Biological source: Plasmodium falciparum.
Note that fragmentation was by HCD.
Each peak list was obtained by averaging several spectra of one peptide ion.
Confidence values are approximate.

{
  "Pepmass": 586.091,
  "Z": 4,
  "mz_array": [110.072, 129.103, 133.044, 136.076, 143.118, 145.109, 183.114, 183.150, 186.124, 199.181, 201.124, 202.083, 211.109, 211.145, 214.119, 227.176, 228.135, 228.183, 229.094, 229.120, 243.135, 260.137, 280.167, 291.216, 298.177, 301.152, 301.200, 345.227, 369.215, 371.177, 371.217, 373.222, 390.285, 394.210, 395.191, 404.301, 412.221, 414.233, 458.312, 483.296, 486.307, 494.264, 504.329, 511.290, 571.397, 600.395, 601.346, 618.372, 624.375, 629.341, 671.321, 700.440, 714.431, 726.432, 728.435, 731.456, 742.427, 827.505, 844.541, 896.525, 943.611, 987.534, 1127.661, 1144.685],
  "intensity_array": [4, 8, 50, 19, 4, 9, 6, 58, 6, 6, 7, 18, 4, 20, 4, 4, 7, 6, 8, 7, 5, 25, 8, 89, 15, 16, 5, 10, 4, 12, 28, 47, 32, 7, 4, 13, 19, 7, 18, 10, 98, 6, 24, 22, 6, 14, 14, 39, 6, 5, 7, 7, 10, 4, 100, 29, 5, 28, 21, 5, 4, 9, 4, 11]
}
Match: [+144.1021]-DILLEVC[+57.0215]PISNVLLNNVK[+144.1021]
Conf.: high
PTMs: an iTRAQ 4-plex tag on the N-terminus, carbamidomethylation on C7 and an iTRAQ 4-plex tag on K18 | Elemental formula: C99[13C]6H181N25[15N]2O30S | Protein: Adenosine deaminase (ADA, Q8IJA9) | Position in protein: 275-292 | Taxon: Plasmodium falciparum
Fragment assignments: 133.04 [Imm-C(cam)]; 145.11 [tag ion]; 183.11 [int IS-H2O]; 183.15 [int PI-CO]; 186.12 [int NV-CO]; 199.18 [int IL-CO]; 201.12 [int IS]; 202.08 [int SN]; 211.11 [int EV-H2O]; 211.15 [int PI]; 214.12 [int NV]; 227.18 [int IL]; 228.14 [int LN]; 229.09 [int NN]; 229.12 [int EV]; 243.14 [int LE]; 260.14 [b1]; 280.17 [int PIS-H2O]; 291.22 [y1]; 298.18 [int PIS]; 301.15 [int SNV]; 345.23 [a2]; 371.18 [int C[+57.0215]PI]; 373.22 [b2]; 390.29 [y2]; 412.22 [int PISN]; 414.23 [int ISNV]; 458.31 [a3]; 486.31 [b3]; 504.33 [y3]; 511.29 [int PISNV]; 601.35 [y4-NH3]; 618.37 [y4]; 624.38 [int PISNVL]; 700.44 [a5]; 714.43 [y5-NH3]; 728.44 [b5]; 731.46 [y5]; 827.51 [b6]; 844.54 [y6]; 943.61 [y7]; 987.53 [b7]; 1127.66 [y9-NH3]; 1144.69 [y9]